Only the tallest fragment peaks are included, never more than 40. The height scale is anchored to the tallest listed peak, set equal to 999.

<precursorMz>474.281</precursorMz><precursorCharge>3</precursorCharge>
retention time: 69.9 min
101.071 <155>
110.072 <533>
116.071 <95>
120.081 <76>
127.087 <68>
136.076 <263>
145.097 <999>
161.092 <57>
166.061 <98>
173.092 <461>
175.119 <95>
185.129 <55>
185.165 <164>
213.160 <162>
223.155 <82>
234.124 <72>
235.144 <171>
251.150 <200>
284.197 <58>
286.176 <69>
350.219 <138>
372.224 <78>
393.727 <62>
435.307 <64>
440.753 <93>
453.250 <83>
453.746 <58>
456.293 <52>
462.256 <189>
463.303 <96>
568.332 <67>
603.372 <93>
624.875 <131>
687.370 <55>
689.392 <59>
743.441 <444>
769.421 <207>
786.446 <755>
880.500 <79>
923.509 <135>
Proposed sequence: TALVIHPTLK(carb)ER (prob. 80%)
What each peak is:
m/z 175.12: y1
m/z 689.39: y5
m/z 786.45: y6
m/z 393.73: y6(2+)
m/z 923.51: y7
m/z 462.26: y7(2+)
m/z 568.33: y9(2+)
m/z 624.88: y10(2+)
m/z 173.09: b2
m/z 286.18: b3
m/z 769.42: y6-NH3
m/z 453.25: y7-H2O(2+)
m/z 453.75: y7-NH3(2+)
m/z 145.10: a2
m/z 185.13: AL internal
m/z 185.17: LV-CO internal
m/z 213.16: LV internal
m/z 223.16: IH-CO internal
m/z 251.15: IH internal
m/z 284.20: ALV internal
m/z 350.22: VIH internal
m/z 463.30: LVIH internal
m/z 110.07: H immonium

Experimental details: The sample was digested using trypsin. Acquisition: HCD on Q Exactive HF.